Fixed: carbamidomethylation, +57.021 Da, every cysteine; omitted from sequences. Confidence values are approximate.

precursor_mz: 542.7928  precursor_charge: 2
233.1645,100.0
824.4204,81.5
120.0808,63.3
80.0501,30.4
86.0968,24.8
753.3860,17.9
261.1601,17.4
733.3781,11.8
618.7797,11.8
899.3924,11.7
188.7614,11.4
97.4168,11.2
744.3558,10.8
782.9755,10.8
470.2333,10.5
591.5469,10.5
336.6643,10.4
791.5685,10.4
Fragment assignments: y6 753.3860, y7 +A 824.4204, b2 +FI 261.1601, a2 233.1645, immonium L/I 86.0968, immonium F 120.0808
Sequences that fit:
- FIASEFSRK | probable
Elemental formula: C50H77N13O14; Calculated monoisotopic mass: 1083.5713 Da; Protein match: Adenine phosphoribosyltransferase (apt, A0A060HL96); Location: 57-65; Protein's organism: Nitrososphaera viennensis; Measured neutral mass: 1083.571 Da; Residues whose order the peaks leave open: F1-I2, S4-K9

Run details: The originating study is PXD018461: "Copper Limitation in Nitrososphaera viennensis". Species: Nitrososphaera viennensis EN76. Sample conditions: strain: EN76; material: cells; treatment: copper limitation (TETA chelator); time: 13 days; extract: TRIzol protein extract. Enzymatic digestion was performed using trypsin. Measured on Q Exactive Plus. Fragments with a clear isotope pattern were recalculated as singly charged ions.